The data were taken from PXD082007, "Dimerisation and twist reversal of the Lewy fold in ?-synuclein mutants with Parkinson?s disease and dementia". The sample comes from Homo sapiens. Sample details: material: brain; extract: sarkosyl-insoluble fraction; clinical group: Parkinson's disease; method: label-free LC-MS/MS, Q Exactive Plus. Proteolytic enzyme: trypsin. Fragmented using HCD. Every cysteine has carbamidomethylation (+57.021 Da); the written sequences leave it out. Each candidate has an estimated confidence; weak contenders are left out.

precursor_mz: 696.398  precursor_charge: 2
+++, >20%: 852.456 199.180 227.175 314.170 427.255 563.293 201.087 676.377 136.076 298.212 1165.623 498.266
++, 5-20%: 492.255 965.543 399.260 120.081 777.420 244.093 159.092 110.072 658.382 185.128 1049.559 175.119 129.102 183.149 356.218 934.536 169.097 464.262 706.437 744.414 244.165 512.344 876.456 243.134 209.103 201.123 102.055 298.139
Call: LLAELPASVHALTG
Estimated probability: 0.90
Next best: none in contention
PTMs: none
Monoisotopic mass: 1390.7820 Da
Bond coverage: 5 of 13
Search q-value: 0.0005
Measured neutral mass: 1390.781 Da
Assigned peaks:
102.055: imm E
110.072: imm H
169.097: int PA
185.128: int LA
199.180: a2
201.087: int AE
209.103: int HA
227.175: b2
243.134: int EL
298.212: b3
314.170: int LAE
399.260: a4
427.255: b4
492.255: int PASVH
498.266: y5
563.293: int PASVHA
852.456: y9
965.543: y10
1165.623: y12